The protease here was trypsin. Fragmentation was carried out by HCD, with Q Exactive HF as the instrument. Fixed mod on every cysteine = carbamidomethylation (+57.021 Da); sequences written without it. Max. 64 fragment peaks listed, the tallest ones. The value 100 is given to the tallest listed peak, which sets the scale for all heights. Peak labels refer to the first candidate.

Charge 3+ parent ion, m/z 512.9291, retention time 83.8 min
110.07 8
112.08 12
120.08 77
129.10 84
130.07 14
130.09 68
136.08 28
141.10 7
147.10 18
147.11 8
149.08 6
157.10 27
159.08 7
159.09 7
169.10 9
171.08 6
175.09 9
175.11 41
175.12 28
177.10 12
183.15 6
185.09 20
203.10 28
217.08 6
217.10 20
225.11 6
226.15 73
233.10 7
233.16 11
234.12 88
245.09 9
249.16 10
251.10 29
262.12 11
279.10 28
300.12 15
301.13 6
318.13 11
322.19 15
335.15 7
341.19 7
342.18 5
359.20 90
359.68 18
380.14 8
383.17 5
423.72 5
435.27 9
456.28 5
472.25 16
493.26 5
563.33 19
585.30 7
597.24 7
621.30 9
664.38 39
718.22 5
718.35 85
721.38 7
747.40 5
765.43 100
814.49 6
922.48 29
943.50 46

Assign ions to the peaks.
y1 = 175.12, y3 = 359.20, y5 = 621.30, y6 = 718.35, y6^2 = 359.68, y7^2 = 423.72, y8 = 943.50, y8^2 = 472.25, b2 = 203.10, b3 = 318.13, y3-18 = 341.19, y3-17 = 342.18, b2-18 = 185.09, b3-18 = 300.12, a2 = 175.11, internal-TDY = 380.14, internal-PKPFD = 585.30, Imm-F = 120.08, Imm-Y = 136.08

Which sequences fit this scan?
1. TTDYIPKPFDPSR, firm

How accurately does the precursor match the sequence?
Taking 512.9279 as the calculated m/z, the error equals +2.3 ppm.

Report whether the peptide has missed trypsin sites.
The peptide contains none.